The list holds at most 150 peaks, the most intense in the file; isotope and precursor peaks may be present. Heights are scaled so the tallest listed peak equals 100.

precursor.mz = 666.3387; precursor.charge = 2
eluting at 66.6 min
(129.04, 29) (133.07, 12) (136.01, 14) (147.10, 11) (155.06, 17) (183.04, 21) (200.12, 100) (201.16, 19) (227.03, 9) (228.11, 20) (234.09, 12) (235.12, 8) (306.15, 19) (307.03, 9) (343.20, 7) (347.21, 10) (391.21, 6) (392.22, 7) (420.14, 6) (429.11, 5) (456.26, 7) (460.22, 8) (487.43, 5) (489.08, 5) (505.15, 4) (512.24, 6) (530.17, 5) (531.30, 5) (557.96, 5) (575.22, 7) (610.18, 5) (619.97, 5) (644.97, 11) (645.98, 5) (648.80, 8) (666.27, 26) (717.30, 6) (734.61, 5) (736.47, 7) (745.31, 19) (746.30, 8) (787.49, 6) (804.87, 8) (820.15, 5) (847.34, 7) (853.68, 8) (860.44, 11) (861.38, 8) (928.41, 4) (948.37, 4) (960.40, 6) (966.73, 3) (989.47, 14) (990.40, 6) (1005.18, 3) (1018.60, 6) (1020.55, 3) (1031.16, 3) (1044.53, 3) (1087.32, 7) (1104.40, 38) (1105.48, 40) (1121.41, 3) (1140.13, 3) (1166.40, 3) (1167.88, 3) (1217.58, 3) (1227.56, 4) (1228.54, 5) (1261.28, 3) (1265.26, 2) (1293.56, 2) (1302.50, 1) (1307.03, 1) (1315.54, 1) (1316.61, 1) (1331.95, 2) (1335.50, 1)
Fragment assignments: 200.12 a2+ | 1104.40 y10+ | 129.04 y1-H2O+ | 228.11 b2+ | 745.31 y7+ | 989.47 y9+ | 234.09 y2+ | 860.44 y8+ | 147.10 y1+ | 347.21 y3+ | 460.22 y4+ | 746.30 y7+ isotope | 861.38 y8+ isotope | 575.22 y5+ | 343.20 b3+ | 990.40 y9+ isotope | 1217.58 y11+
Match: NIDEDGLDLLSK (0.99)
PTMs: none; Chemical formula: C56H94N14O23; Calculated mass: 1330.6616 Da; Mass error: +0.9 ppm; Share of listed intensity explained: 42%; Cleavages seen: 10 of 11; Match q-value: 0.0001

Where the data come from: Sample organism: Xenopus laevis. Experimental condition: material: egg extract; extract: biotinylated H3.3 N-terminal tail peptide pull-down, streptavidin beads. The protease here was trypsin. Run on Orbitrap Fusion, fragmented with HCD. The fragment scans are low resolution (about ±0.5 m/z).